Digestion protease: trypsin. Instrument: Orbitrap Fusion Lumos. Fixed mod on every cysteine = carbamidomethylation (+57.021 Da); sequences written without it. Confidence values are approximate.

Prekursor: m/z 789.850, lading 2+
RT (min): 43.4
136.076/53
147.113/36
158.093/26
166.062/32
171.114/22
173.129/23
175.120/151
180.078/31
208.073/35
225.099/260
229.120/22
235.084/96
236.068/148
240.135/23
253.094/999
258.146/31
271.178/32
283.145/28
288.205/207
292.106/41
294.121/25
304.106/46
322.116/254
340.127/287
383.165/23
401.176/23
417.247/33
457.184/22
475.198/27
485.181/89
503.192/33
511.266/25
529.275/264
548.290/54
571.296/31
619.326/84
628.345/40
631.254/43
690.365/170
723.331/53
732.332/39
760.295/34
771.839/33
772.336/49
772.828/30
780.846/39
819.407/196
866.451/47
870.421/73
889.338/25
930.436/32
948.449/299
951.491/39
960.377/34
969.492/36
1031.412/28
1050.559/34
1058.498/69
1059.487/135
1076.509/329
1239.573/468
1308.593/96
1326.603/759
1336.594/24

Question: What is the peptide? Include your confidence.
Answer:
- DHSYQEEAAMELR (prob. 99%)

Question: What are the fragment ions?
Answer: y1 (175.120), y2 (288.205), y3 (417.247), y4 (548.290), y5 (619.326), y6 (690.365), y7 (819.407), y8 (948.449), y9 (1076.509), y10 (1239.573), y11 (1326.603), y12++ (732.332), b2 (253.094), b3 (340.127), b4 (503.192), b5 (631.254), b6 (760.295), b7 (889.338), b8 (960.377), b9 (1031.412), y1-NH3 (158.093), y2-NH3 (271.178), y8-H2O (930.436), y9-H2O (1058.498), y9-NH3 (1059.487), y11-H2O (1308.593), y12-H2O++ (723.331), b2-H2O (235.084), b3-H2O (322.116), b4-H2O (485.181), a2 (225.099), a4 (475.198), prec-H2O++ (780.846), imm(Y) (136.076)
Another precursor seems to contribute: IGSLDNITHVPGGGNK, charge 2, m/z 789.92; its peaks: y1 (147.113), b2 (171.114), b3 (258.146), y6 (529.275), y7 (628.345), y9 (866.451), b9 (951.491), b10 (1050.559)